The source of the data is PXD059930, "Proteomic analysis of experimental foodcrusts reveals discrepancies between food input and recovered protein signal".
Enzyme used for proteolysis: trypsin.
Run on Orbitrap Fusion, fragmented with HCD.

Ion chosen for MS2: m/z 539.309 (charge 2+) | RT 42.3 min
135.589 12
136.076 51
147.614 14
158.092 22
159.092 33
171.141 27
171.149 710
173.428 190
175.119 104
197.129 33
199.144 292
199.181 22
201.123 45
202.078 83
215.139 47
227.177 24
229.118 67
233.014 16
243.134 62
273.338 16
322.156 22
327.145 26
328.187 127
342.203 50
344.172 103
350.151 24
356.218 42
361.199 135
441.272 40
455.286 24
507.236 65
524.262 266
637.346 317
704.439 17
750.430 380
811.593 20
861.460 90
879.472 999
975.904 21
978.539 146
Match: VVELLYWR - 99%
Elemental formula: C53H80N12O12
Share of listed intensity explained: 90%
Cleavages seen: 7 of 7
Precursor neutral mass: 1076.603 Da
Fragment ions:
879.472  y6
171.149  a2
750.430  y5
637.346  y4
199.144  b2
524.262  y3
978.539  y7
361.199  y2
328.187  b3
175.119  y1
344.172  y2-17
861.460  y6-18
229.118  internal VE
507.236  y3-17
243.134  internal EL
136.076  immonium Y
342.203  internal VEL
215.139  internal EL-28
201.123  internal VE-28
356.218  internal ELL
441.272  b4
159.092  immonium W
227.177  internal LL
455.286  internal VELL
350.151  internal YW
158.092  y1-17
199.181  internal LL-28
322.156  internal YW-28